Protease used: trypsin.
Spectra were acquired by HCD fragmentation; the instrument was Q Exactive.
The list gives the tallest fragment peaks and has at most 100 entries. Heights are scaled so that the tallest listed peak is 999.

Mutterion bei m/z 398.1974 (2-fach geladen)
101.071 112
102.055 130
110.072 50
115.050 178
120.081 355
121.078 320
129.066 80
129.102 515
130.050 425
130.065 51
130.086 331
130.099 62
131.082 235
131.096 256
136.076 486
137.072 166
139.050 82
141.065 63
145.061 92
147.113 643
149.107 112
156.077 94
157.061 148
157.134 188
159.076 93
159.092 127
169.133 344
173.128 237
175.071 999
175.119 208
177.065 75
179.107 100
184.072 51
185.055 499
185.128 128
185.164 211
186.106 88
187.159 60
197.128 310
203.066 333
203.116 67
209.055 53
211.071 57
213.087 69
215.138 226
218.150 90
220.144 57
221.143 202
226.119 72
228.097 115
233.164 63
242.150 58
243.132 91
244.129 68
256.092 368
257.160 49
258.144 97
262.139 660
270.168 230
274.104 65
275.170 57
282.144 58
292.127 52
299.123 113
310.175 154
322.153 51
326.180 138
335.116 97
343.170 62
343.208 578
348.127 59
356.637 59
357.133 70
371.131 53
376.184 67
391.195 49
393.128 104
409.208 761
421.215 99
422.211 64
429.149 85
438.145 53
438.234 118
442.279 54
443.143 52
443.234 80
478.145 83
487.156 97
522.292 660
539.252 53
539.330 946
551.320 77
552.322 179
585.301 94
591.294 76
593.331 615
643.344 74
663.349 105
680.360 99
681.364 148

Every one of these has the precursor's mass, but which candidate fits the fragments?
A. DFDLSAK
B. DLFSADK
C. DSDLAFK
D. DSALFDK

Best fit: D
Matched b and y ions by option: 3 for A, 4 for B, 4 for C and 8 for D.

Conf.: very strong
Fragment ions:
147.113	y1
262.139	y2
409.208	y3
522.292	y4
593.331	y5
680.360	y6
203.066	b2
274.104	b3
129.102	y1-H2O
130.086	y1-NH3
244.129	y2-H2O
391.195	y3-H2O
185.055	b2-H2O
256.092	b3-H2O
175.071	a2
376.184	int LFD
120.081	immonium F